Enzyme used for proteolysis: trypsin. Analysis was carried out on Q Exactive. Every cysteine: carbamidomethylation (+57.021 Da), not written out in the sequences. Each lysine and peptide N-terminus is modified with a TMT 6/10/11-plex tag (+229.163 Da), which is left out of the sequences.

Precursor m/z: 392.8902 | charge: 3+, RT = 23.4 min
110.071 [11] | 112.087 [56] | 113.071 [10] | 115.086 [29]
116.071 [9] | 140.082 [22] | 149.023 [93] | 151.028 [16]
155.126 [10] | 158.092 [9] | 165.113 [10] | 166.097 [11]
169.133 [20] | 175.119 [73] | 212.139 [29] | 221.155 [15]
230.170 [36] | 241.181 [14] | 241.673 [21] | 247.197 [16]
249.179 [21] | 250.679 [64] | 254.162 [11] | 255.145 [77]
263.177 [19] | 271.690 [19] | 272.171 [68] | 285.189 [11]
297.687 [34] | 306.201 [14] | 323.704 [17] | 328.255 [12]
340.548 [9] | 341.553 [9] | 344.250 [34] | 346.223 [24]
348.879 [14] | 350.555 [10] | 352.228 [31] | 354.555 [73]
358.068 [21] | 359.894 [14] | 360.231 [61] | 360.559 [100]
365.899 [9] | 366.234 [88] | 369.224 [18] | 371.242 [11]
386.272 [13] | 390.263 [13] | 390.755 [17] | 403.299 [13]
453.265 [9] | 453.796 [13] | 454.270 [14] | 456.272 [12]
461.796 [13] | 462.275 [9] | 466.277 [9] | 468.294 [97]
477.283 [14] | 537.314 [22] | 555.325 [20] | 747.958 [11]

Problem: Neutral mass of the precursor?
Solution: 1175.649 Da [(m/z − 1.00728) × 3].

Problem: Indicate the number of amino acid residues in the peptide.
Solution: 7 residues.

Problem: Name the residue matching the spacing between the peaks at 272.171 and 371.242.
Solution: Taking the difference yields 99.071, in agreement with valine (V), residue mass 99.068.

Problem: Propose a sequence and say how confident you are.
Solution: RRS(+79.97)PVPR (99%)

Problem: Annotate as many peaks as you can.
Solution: 112.087: immonium R-NH3; 158.092: y1-NH3; 175.119: y1; 230.170: tag ion; 254.162: y2-H2O; 255.145: y2-NH3; 263.177: b2-NH3++; 271.690: b2++; 272.171: y2; 306.201: b3-H3PO4++; 360.231: prec-H3PO4+++; 371.242: y3; 386.272: b1; 468.294: y4; 537.314: y5-H3PO4

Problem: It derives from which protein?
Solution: Retinoid-inducible serine carboxypeptidase (SCPEP1, Q9HB40), residues 6 to 12; number of other genes with the same peptide: 1.

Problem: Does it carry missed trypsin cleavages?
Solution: 2 in total, after R1 and R2.

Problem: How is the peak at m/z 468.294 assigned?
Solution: m/z 468.294: y4, the last 4 residues (PVPR), charge 1+.

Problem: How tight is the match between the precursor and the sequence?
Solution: By calculation the m/z is 392.8903, which means an error of -0.3 ppm.